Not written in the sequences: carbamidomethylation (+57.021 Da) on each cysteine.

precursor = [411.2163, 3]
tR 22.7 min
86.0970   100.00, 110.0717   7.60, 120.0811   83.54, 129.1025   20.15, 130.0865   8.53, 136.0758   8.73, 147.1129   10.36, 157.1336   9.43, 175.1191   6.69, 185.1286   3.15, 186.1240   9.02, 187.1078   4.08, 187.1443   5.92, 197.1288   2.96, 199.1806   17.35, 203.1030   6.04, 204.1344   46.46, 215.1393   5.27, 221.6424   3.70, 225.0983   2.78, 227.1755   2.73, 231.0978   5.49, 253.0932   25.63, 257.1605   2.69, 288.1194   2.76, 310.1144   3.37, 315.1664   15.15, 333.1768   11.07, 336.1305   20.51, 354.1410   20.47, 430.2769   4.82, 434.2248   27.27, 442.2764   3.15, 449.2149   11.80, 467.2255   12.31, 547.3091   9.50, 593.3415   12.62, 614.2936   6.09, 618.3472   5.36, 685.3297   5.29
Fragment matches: 147.1129 y1 +K; 204.1344 y2 +G; 333.1768 y3 +E; 434.2248 y4 +T; 547.3091 y5 +L; 618.3472 y6 +A; 253.0932 b2 +DH; 354.1410 b3 +T; 467.2255 b4 +L; 614.2936 b5 +F; 685.3297 b6 +A; 129.1025 y1-H2O; 130.0865 y1-NH3; 186.1240 y2-H2O; 187.1078 y2-NH3; 315.1664 y3-H2O; 336.1305 b3-H2O; 449.2149 b4-H2O; 225.0983 a2; 157.1336 internal AL-CO; 185.1286 internal AL; 187.1443 internal TL-CO; 197.1288 internal TL-H2O; 203.1030 internal TE-CO; 215.1393 internal TL; 231.0978 internal TE; 288.1194 internal TEG; 86.0970 imm L/I; 110.0717 imm H; 120.0811 imm F
Possible sequences:
* DHTLFALTEGK 0.99
Molecular formula: C55H86N14O18
Error: +2.1 ppm
Share of listed intensity explained: 88%
Bonds covered: 9 of 10
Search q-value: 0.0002
Source protein: Large ribosomal subunit protein bL27 (rpmA, A0A191W196)
Residues: 56-66
Order not shown by the fragments: D1-H2

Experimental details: The sample was prepared from Vibrio anguillarum. Protease: trypsin. Note that the data were acquired on Q Exactive with HCD fragmentation.